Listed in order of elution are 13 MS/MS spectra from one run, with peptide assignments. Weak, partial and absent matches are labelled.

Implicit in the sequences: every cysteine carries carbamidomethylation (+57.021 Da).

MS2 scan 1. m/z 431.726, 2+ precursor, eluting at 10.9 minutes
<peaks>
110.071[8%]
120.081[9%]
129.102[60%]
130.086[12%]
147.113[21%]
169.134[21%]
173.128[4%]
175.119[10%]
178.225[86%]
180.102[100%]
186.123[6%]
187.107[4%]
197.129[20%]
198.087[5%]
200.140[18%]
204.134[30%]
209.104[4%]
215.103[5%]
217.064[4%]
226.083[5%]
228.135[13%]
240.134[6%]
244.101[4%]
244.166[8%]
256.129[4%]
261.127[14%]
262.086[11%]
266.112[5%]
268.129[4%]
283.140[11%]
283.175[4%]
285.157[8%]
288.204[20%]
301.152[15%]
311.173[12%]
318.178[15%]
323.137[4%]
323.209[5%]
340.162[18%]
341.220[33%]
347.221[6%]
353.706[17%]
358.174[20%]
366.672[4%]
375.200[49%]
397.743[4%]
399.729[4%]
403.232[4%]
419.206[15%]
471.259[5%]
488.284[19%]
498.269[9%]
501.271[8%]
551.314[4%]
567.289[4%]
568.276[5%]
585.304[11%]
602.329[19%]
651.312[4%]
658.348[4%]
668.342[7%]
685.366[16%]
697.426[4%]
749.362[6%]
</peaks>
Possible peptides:
  LM[Oxidation]NLGNGK, probability 0.99
Mods: oxidation on M2; Theoretical neutral mass: 861.4378 Da; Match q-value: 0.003; Residues the ladder does not order: none
Peak assignments: y1-H2O+ 129.102, y1-NH3+ 130.086, y1+ 147.113, y2-H2O+ 186.123, y2-NH3+ 187.107, b2-CH4SO+ 197.129, y2+ 204.134, b2+ 261.127, NLG internal 285.157, y3-NH3+ 301.152, b3-CH4SO+ 311.173, y3+ 318.178, y4-NH3+ 358.174, y7-NH3++ 366.672, y4+ 375.200, precursor-CH4SO++ 399.729, y5-NH3+ 471.259, y5+ 488.284, y6-NH3+ 585.304, y6+ 602.329, y7-CH4SO+ 685.366, y7+ 749.362

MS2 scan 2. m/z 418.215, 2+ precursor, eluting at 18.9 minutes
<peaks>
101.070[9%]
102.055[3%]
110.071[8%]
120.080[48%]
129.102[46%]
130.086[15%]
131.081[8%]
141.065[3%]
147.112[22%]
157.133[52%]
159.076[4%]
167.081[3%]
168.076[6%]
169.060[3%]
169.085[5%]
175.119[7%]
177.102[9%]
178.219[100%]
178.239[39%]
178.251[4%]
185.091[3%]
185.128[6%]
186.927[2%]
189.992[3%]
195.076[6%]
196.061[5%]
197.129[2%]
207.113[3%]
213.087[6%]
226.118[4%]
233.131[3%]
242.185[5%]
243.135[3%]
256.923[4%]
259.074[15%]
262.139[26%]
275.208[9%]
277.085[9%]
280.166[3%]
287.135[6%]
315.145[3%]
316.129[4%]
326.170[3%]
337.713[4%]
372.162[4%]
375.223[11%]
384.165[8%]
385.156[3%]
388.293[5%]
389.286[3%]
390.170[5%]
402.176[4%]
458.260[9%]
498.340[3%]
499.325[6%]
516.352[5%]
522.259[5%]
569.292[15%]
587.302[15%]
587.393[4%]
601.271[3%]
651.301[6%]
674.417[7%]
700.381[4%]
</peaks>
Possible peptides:
  ALEM[Oxidation]IDK, probability 0.98
Mods: oxidation on M4; Theoretical neutral mass: 834.4157 Da; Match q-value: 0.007; Residues the ladder does not order: A1-L2
Peak assignments: E immonium 102.055, y1-H2O+ 129.102, y1-NH3+ 130.086, y1+ 147.112, a2+ 157.133, b2+ 185.128, y2+ 262.139, y3+ 375.223, LEM[Oxidation] internal 390.170, y4-CH4SO+ 458.260, y4+ 522.259, y5-CH4SO+ 587.302, y5+ 651.301

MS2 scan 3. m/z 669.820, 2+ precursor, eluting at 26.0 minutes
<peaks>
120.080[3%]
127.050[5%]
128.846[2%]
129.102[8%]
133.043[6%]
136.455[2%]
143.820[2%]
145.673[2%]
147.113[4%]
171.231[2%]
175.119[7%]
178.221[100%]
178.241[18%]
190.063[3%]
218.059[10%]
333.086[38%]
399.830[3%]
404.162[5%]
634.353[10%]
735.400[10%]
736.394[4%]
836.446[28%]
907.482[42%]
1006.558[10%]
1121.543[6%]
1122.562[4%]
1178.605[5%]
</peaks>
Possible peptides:
  CGDVATTGSTTLR, probability 0.99
Mods: only the fixed ones; Theoretical neutral mass: 1337.6245 Da; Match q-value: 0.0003; Residues the ladder does not order: G8-L12
Peak assignments: a1+ 133.043, y1+ 175.119, a2+ 190.063, b2+ 218.059, b3+ 333.086, y6+ 634.353, y7+ 735.400, y8+ 836.446, y9+ 907.482, y10+ 1006.558, y12+ 1178.605

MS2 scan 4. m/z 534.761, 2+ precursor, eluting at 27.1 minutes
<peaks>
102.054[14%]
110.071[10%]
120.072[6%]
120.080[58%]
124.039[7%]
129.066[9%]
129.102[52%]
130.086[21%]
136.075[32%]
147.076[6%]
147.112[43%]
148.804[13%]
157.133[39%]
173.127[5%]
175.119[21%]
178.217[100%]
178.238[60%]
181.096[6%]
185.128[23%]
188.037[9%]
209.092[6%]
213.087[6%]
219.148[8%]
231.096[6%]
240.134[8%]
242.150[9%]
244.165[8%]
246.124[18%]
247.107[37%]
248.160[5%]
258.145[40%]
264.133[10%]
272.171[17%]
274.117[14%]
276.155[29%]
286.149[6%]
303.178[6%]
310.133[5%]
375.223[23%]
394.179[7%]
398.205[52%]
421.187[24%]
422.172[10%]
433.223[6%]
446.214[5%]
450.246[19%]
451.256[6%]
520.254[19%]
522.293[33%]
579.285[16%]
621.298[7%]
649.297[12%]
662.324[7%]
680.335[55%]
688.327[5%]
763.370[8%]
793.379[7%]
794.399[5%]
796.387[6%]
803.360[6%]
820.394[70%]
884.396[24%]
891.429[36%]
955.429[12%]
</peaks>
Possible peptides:
  LAGM[Oxidation]TEFQR, probability 0.99
Mods: oxidation on M4; Theoretical neutral mass: 1067.5070 Da; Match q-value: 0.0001; Residues the ladder does not order: none
Peak assignments: E immonium 102.054, F immonium 120.080, a2+ 157.133, y1+ 175.119, b2+ 185.128, b3+ 242.150, y2-NH3+ 286.149, y2+ 303.178, y3-NH3+ 433.223, y3+ 450.246, y4+ 579.285, y5-H2O+ 662.324, y5+ 680.335, y6-CH4SO+ 763.370, y7-CH4SO+ 820.394, y7+ 884.396, y8-CH4SO+ 891.429, y8+ 955.429

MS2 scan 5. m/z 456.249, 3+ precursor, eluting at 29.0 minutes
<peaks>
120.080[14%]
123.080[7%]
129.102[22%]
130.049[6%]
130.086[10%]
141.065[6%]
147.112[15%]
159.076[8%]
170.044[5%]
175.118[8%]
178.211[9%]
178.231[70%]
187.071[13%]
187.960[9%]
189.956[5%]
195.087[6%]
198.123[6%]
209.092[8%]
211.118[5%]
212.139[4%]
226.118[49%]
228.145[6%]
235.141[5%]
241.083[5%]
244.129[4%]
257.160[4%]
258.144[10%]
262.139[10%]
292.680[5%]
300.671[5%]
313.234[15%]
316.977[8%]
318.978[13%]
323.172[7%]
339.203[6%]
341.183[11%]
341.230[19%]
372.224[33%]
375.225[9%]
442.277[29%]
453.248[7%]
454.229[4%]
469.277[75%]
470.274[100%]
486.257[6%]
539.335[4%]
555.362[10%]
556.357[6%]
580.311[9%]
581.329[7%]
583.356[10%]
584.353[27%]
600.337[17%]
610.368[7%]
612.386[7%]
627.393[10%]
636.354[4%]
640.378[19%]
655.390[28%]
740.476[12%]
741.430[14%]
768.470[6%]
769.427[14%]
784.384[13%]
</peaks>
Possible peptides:
  RALELGEEPPQK, probability 0.99
Mods: none; Theoretical neutral mass: 1365.7252 Da; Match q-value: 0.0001; Residues the ladder does not order: R1-A2, P10-Q11
Peak assignments: y1-H2O+ 129.102, y1-NH3+ 130.086, y1+ 147.112, GE-CO internal 159.076, GE internal 187.071, PQ-CO internal 198.123, b2-NH3+ 211.118, PQ internal 226.118, b2+ 228.145, y4++ 235.141, y2-H2O+ 257.160, y2-NH3+ 258.144, a3+ 313.234, PPQ internal 323.172, b3+ 341.230, y3+ 372.224, a4+ 442.277, b4-NH3+ 453.248, y4+ 469.277, b4+ 470.274, a5+ 555.362, y5-H2O+ 580.311, b5+ 583.356, a6+ 612.386, b6+ 640.378, a7+ 741.430, b7+ 769.427, y7+ 784.384

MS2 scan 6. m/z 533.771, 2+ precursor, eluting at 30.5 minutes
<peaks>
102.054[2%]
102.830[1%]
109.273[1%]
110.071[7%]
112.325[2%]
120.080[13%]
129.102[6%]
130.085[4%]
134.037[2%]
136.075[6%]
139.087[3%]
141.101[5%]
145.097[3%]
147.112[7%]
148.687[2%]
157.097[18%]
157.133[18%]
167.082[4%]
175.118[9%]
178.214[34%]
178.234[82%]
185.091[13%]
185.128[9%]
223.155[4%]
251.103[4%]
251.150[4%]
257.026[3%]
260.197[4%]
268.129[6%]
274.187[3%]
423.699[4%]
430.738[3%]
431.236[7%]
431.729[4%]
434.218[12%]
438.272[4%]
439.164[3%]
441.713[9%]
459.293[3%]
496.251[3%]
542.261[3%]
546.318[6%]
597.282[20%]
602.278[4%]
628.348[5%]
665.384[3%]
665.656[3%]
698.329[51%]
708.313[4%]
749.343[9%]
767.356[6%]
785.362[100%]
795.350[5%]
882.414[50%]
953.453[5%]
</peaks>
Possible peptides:
  IAPSTYCVR, probability 0.99
Mods: only the fixed ones; Theoretical neutral mass: 1065.5277 Da; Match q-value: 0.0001; Residues the ladder does not order: none
Peak assignments: Y immonium 136.075, PS-CO internal 157.097, a2+ 157.133, PS-H2O internal 167.082, y1+ 175.118, PS internal 185.091, b2+ 185.128, y2+ 274.187, y3+ 434.218, y7++ 441.713, y4+ 597.282, y5+ 698.329, y6-H2O+ 767.356, y6+ 785.362, y7+ 882.414, y8+ 953.453

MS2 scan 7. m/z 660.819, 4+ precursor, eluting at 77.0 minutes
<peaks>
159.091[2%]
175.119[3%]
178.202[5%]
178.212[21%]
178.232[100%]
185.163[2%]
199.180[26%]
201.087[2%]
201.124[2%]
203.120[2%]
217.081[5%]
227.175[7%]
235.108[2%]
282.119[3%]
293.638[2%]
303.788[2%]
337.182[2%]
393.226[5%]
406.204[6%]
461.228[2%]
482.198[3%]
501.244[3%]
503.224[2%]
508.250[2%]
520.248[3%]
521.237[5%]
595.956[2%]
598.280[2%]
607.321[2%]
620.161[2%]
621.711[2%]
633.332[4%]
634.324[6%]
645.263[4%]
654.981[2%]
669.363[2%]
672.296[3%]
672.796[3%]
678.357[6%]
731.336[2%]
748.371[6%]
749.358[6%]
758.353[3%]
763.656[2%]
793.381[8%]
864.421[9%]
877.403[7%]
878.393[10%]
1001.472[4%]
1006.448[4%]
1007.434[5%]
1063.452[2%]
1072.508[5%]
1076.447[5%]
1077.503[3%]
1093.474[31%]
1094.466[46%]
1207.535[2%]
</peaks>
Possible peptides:
  SGHEAYIVSHNM[Oxidation]LLAHADAVDAFR, probability 0.99
Mods: oxidation on M12; Theoretical neutral mass: 2639.2551 Da; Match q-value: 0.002; Residues the ladder does not order: S1-H3, E4-A5, V8-N11, M12-L14, A22-F23
Peak assignments: y1+ 175.119, b3+ 282.119, y3+ 393.226, b5+ 482.198, y9++ 501.244, y4+ 508.250, b11++ 598.280, y5+ 607.321, b6+ 645.263, b18+++ 654.981, y6+ 678.357, b7+ 758.353, y7+ 793.381, y8+ 864.421, y9+ 1001.472, y10+ 1072.508

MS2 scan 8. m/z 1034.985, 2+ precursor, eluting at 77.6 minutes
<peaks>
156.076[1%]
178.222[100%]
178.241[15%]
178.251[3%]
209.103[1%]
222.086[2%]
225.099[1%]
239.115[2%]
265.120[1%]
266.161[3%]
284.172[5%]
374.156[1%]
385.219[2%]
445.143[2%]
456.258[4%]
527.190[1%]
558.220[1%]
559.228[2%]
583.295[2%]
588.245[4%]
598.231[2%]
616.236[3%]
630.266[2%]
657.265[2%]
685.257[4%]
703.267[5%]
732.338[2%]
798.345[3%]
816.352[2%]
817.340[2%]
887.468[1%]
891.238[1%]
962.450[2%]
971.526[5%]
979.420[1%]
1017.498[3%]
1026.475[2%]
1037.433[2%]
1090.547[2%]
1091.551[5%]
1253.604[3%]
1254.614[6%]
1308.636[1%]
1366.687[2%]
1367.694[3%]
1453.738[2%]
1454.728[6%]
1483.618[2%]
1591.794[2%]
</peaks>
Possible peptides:
  EYDAHSIYGFSETIATHK, probability 0.90
Mods: none; Theoretical neutral mass: 2067.9538 Da; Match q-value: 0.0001; Residues the ladder does not order: E1-H5, G9-I14, H17-K18
Peak assignments: a2+ 265.120, y2-H2O+ 266.161, y2+ 284.172, y3+ 385.219, y4+ 456.258, b5-H2O+ 598.231, b5+ 616.236, b6-H2O+ 685.257, b6+ 703.267, b7-H2O+ 798.345, b7+ 816.352, b8+ 979.420, precursor-NH3++ 1026.475, y10+ 1090.547, y11+ 1253.604, y12+ 1366.687, y12+ isotope 1367.694, y13+ 1453.738

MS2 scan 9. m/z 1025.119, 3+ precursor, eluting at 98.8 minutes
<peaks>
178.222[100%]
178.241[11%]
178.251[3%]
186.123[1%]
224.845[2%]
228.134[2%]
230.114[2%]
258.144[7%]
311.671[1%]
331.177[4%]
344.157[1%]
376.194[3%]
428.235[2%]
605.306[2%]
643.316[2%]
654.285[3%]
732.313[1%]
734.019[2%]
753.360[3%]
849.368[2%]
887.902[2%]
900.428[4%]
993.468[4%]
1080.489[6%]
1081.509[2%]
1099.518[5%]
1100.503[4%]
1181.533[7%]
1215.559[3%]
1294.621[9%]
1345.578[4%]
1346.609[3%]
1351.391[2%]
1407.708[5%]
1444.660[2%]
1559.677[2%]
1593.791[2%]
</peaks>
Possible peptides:
  SGILGENNNM[Oxidation]VTMHDVMDAQFVYDNSR, probability 0.45
  SGILGENNNMVTM[Oxidation]HDVMDAQFVYDNSR, probability 0.40
Peak assignments, taking the likeliest candidate: b3+ 258.144, y3+ 376.194, y5+ 654.285, y6+ 753.360, y7+ 900.428, y9-H2O+ 1081.509, y9+ 1099.518, y11+ 1345.578, y12+ 1444.660, y13+ 1559.677

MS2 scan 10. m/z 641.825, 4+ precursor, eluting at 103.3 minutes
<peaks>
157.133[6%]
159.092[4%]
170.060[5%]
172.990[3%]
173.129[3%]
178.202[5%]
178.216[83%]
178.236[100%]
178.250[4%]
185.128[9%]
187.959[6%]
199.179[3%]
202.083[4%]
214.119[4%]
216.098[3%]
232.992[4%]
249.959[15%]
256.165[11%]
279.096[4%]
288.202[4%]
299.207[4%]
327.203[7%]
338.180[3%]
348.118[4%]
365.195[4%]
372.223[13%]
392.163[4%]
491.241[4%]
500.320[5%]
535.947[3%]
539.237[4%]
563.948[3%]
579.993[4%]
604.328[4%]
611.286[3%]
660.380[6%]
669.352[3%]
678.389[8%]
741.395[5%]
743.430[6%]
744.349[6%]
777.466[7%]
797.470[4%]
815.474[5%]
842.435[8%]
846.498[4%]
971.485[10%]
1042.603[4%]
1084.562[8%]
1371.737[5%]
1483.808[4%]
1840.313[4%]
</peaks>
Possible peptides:
  LNHLSLVSNVCNELETHLGSAEK, probability 0.90
Mods: only the fixed ones; Theoretical neutral mass: 2563.2701 Da; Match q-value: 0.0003; Residues the ladder does not order: L1-H3, L4-L6, S8-V10, C11-E13, G19-K23
Peak assignments: b3+ 365.195, y5+ 491.241, y6+ 604.328, b6-H2O+ 660.380, b6+ 678.389, y7+ 741.395, y13++ 744.349, b7+ 777.466, y8+ 842.435, b8-H2O+ 846.498, y9+ 971.485, y10+ 1084.562

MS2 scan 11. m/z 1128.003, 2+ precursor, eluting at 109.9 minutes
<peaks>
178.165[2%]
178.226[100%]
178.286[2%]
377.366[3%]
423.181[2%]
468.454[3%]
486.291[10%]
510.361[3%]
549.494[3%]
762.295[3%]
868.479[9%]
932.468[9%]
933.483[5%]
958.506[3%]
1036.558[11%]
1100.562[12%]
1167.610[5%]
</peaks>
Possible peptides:
  DTTGSNWFDMPAPTM[Oxidation]TPELK, probability 0.60
Peak assignments: y4+ 486.291, b7+ 762.295, y8-CH4SO+ 868.479, y8+ 932.468, y10+ 1100.562, y11-CH4SO+ 1167.610

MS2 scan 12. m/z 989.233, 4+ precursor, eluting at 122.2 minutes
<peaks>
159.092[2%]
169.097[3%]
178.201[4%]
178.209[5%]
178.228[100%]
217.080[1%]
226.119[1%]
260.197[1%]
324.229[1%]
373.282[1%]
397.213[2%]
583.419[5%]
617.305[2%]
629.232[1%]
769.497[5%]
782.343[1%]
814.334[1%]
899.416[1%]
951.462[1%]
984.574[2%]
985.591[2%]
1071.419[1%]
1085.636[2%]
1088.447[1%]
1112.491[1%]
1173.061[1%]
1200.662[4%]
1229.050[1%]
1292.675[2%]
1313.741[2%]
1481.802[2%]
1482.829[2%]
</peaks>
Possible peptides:
  QDKTENDAADTGDYM[Oxidation]IKPQSFTPAIDTSQWPILLK, probability 0.90
Mods: oxidation on M15; Theoretical neutral mass: 3952.9041 Da; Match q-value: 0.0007; Residues the ladder does not order: Q1-D10, T11-A24, S28-Q29, P31-I32, L34-K35
Peak assignments: W immonium 159.092, y2+ 260.197, y3+ 373.282, y5+ 583.419, y6+ 769.497, y8+ 984.574, b10-NH3+ 1071.419, y9+ 1085.636, b10+ 1088.447, y10+ 1200.662, y11+ 1313.741

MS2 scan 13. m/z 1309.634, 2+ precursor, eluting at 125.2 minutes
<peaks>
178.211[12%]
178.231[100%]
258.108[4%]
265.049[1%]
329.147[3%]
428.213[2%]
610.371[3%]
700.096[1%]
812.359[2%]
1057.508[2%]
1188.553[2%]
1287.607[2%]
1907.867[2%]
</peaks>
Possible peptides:
  GEAIAVGIAEMTTSVMATCDHGVVAK, probability 0.60
Peak assignments: b3+ 258.108, y6+ 610.371, y10+ 1057.508, y11+ 1188.553, y12+ 1287.607, y18+ 1907.867

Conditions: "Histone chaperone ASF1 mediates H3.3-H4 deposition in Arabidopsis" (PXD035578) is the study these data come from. The sample was taken from Arabidopsis thaliana. Sample details: strain: Col-0; method: IP-MS, 140 min gradient, Orbitrap. Enzyme used for proteolysis: trypsin. Peptides were fragmented with HCD.